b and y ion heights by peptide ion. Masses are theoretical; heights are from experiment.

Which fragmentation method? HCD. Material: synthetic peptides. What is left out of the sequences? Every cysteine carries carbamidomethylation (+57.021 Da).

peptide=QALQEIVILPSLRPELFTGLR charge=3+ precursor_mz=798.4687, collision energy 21
856.017 : 1000 (y15++)
806.483 : 710 (y14++)
693.399 : 690 (y12++)
749.941 : 540 (y13++)
912.559 : 457 (y16++)
977.080 : 400 (y17++)
1041.109 : 282 (y18++)
313.187 : 208 (b3+)
1097.651 : 167 (y19++)
200.103 : 158 (b2+)
683.372 : 141 (b6+)
570.288 : 113 (b5+)
782.441 : 95 (b7+)
441.246 : 94 (b4+)
895.525 : 65 (b8+)
1008.609 : 44 (b9+)
1133.170 : 15 (y20++)
644.872 : 13 (y11++)
932.520 : 13 (y8+)
544.814 : 12 (y9++)
731.443 : 10 (b13++)

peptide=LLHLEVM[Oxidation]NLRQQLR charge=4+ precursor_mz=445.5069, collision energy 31
464.278 : 1000 (y7++)
537.795 : 514 (y8++)
364.234 : 436 (b3+)
708.393 : 390 (y11++)
606.361 : 382 (b5+)
518.284 : 294 (y12+++)
407.256 : 280 (y6++)
705.429 : 185 (b6+)
350.714 : 185 (y5++)
175.119 : 181 (y1+)
651.851 : 175 (y10++)
587.330 : 140 (y9++)
544.320 : 129 (y4+)
477.318 : 115 (b4+)
288.203 : 71 (y2+)
555.979 : 71 (y13+++)
416.262 : 54 (y3+)
227.175 : 27 (b2+)
303.684 : 21 (b5++)

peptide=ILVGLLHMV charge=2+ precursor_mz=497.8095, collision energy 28
768.444 : 1000 (y7+)
227.175 : 745 (b2+)
669.375 : 477 (y6+)
386.186 : 278 (y3+)
881.528 : 225 (y8+)
499.270 : 63 (y4+)
118.086 : 59 (y1+)
612.354 : 53 (y5+)

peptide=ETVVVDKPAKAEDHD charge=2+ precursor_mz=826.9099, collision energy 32
882.395 : 1000 (y8+)
330.166 : 935 (b3+)
1125.517 : 541 (y10+)
1224.585 : 431 (y11+)
1010.490 : 326 (y9+)
271.104 : 321 (y2+)
662.331 : 304 (y12++)
231.098 : 293 (b2+)
711.865 : 280 (y13++)
760.391 : 245 (b14++)
505.749 : 228 (y9++)

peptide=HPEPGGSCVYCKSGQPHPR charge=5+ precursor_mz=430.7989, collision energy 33
235.119 : 1000 (b2+)
506.283 : 994 (y4+)
364.162 : 977 (b3+)
778.395 : 646 (y7+)
272.172 : 606 (y2+)
615.296 : 366 (y10++)
533.764 : 366 (y9++)
691.363 : 309 (y6+)
175.119 : 261 (y1+)
453.749 : 237 (y8++)
906.490 : 177 (y8+)
253.645 : 148 (y4++)
409.231 : 112 (y3+)
518.236 : 101 (b5+)
664.830 : 98 (y11++)
575.257 : 81 (b6+)
1066.521 : 58 (y9+)
410.533 : 50 (y10+++)
356.179 : 42 (y9+++)

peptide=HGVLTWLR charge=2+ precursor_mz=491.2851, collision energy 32
844.504 : 1000 (y7+)
195.088 : 399 (b2+)
688.414 : 316 (y5+)
787.482 : 304 (y6+)
294.156 : 189 (b3+)
175.119 : 148 (y1+)
575.330 : 135 (y4+)
407.240 : 45 (b4+)
474.282 : 42 (y3+)
694.367 : 39 (b6+)
508.288 : 26 (b5+)
288.203 : 15 (y2+)
807.451 : 14 (b7+)

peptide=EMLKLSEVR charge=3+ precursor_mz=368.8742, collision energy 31
603.346 : 1000 (y5+)
490.262 : 843 (y4+)
274.187 : 776 (y2+)
175.119 : 318 (y1+)
403.230 : 305 (y3+)
366.224 : 213 (y6++)
731.441 : 128 (y6+)
422.766 : 46 (y7++)
844.525 : 23 (y7+)
245.635 : 9 (y4++)
261.090 : 7 (b2+)